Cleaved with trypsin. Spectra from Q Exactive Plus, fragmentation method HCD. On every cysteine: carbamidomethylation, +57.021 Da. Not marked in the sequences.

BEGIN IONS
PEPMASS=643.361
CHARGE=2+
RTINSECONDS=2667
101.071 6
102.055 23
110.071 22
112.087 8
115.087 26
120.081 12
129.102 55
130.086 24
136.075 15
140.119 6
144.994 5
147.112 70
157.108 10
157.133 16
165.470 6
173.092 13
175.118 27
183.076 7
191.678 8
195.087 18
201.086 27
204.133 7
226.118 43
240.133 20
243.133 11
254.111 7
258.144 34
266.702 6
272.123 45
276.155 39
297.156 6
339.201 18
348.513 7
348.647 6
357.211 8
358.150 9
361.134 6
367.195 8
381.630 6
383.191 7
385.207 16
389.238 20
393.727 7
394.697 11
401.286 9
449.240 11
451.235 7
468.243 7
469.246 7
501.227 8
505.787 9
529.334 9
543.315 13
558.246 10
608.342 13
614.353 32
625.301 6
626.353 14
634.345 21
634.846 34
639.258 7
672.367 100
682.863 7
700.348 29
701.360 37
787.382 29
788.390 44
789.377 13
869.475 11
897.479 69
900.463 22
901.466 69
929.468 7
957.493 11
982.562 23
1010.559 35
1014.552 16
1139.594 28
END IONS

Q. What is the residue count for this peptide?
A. Peptide length = 11 residues.

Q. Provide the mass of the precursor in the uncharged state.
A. It is 1284.707 Da, since (m/z − 1.00728) × 2 gives that value.

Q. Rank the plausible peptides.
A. RVSLSEPQLEK
Confidence: 99%

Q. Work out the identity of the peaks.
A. 101.071 Q immonium, 102.055 E immonium, 112.087 R-NH3 immonium, 129.102 y1-H2O, 130.086 y1-NH3, 147.112 y1, 258.144 y2-H2O, 276.155 y2, 339.201 internal PQL, 385.207 b7++, 389.238 y3, 449.240 b8++, 468.243 internal EPQL, 505.787 b9++, 543.315 b5, 614.353 y5, 634.345 precursor-H2O++, 634.846 precursor-NH3++, 672.367 b6, 869.475 a8, 897.479 b8, 982.562 a9, 1010.559 b9, 1139.594 b10

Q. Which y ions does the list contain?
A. y1, y2, y3 and y5.

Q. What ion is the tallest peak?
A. m/z 672.367 is assigned as b6, that is, the first 6 residues (RVSLSE), charge 1+.